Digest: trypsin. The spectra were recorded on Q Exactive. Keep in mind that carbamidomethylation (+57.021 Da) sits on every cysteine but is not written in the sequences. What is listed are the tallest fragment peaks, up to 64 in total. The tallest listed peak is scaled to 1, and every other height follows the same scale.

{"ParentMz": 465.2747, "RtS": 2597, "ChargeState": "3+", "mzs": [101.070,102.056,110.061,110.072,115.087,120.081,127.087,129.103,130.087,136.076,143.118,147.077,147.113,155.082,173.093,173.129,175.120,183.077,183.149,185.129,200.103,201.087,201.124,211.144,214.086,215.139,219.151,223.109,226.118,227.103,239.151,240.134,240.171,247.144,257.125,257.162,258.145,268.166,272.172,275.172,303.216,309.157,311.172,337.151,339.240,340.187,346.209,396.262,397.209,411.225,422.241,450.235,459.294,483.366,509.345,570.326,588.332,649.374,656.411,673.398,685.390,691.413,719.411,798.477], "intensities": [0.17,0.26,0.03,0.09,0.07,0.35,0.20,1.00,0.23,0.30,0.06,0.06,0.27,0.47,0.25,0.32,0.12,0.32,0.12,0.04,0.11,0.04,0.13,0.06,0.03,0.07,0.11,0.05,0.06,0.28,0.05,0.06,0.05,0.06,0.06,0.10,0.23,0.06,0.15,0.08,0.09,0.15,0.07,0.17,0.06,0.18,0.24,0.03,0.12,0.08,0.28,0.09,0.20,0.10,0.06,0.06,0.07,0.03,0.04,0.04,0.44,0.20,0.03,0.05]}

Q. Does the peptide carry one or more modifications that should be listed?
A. No modification to report.

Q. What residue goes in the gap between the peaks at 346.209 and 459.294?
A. Taking the difference yields 113.085, in agreement with leucine or isoleucine (L/I), residue mass 113.084.

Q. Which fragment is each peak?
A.
m/z 147.113: y1 +K
m/z 275.172: y2 +Q
m/z 346.209: y3 +A
m/z 459.294: y4 +I
m/z 588.332: y5 +E
m/z 685.390: y6 +P
m/z 798.477: y7 +L
m/z 201.087: b2 +EA
m/z 129.103: y1-18
m/z 130.087: y1-17
m/z 257.162: y2-18
m/z 258.145: y2-17
m/z 570.326: y5-18
m/z 183.077: b2-18
m/z 337.151: b4-18
m/z 450.235: b5-18
m/z 691.413: b7-18
m/z 102.056: a1
m/z 173.093: a2
m/z 226.118: AGP internal
m/z 268.166: GPL internal
m/z 339.240: PLK internal
m/z 340.187: LPE internal
m/z 396.262: GPLK internal
m/z 411.225: PEIA internal
m/z 101.070: Imm-Q

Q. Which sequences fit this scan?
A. EAGPLKLPEIAQK
Est. probability: 0.99

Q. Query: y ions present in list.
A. y1, y2, y3, y4, y5, y6 and y7.